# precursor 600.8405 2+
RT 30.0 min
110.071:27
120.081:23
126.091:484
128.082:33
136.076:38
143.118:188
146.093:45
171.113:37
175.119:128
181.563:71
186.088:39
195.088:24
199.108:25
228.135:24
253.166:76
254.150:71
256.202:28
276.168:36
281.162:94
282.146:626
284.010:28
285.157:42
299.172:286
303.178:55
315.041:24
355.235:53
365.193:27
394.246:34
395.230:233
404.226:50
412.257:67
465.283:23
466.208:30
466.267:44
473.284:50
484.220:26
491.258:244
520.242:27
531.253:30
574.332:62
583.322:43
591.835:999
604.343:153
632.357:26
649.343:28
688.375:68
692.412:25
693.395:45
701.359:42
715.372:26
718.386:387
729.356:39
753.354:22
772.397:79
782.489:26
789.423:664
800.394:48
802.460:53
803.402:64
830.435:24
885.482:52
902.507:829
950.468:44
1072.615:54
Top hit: QK(ac)LANLSQTR [99%]
Modifications: acetylation on K2
Molecular formula: C50H89N17O17
Monoisotopic mass: 1199.6622 Da
Precursor error: +3.5 ppm
Intensity explained: 81%
Bond coverage: 9 of 9
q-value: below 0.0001
Taxon: Saccharomyces cerevisiae
Residues whose order the peaks leave open: none
Peak identities: precursor-18^2+ = 591.835 | y8 = 902.507 | y7 = 789.423 | b2-17 = 282.146 | immonium K(ac)-17 = 126.091 | y6 = 718.386 | b2 = 299.172 | y4 = 491.258 | b3-17 = 395.230 | immonium K(ac) = 143.118 | y5 = 604.343 | y1 = 175.119 | b2-18 = 281.162 | y7-17 = 772.397 | b3 = 412.257 | y9 = 1072.615 | internal K(ac)LA = 355.235 | y8-17 = 885.482 | y3 = 404.226 | b6-17 = 693.395 | b4-17 = 466.267 | y6-17 = 701.359 | internal AN = 186.088 | y2 = 276.168 | b3-18 = 394.246 | b6-18 = 692.412 | internal NL = 228.135 | b4-18 = 465.283

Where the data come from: The sample comes from Saccharomyces cerevisiae. Enzyme used for proteolysis: trypsin. Mass spectrometer Orbitrap Eclipse, fragmentation HCD.